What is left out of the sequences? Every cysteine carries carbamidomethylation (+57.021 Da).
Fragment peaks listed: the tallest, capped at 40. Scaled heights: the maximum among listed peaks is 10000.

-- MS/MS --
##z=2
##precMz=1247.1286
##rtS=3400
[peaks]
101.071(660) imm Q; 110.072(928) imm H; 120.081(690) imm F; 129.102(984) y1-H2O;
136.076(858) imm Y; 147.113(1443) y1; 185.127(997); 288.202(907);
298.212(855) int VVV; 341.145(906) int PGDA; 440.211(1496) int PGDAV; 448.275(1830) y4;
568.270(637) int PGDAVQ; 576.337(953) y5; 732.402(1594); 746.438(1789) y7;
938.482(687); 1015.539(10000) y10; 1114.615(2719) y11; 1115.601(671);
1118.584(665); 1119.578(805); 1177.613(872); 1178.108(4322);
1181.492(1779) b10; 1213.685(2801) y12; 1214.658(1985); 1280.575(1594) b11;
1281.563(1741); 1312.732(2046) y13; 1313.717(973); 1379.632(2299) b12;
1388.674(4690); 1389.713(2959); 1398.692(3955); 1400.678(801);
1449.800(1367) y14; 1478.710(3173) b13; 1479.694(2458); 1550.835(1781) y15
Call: YTEFDSTVTHVVVPGDAVQSTLK [0.90]
Molecular formula: C111H173N27O38
Theoretical neutral mass: 2492.2435 Da
Error: -0.3 ppm
Explained intensity: 58%
Bond coverage: 10 of 22
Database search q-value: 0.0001
From protein: BRCA1-associated RING domain protein 1 (BARD1, Q99728)

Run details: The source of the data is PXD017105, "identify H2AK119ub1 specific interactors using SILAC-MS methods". The sample originates from Homo sapiens. Conditions of this sample: strain: HEK293T; material: nuclear extract pull-down; extract: mononucleosome pull-down, in-gel digest; bait: H2AK119ub1 mononucleosome and unmodified H2A mononucleosome mixed. Digestion: trypsin. Tandem mass spectra were obtained on Q Exactive by means of HCD fragmentation.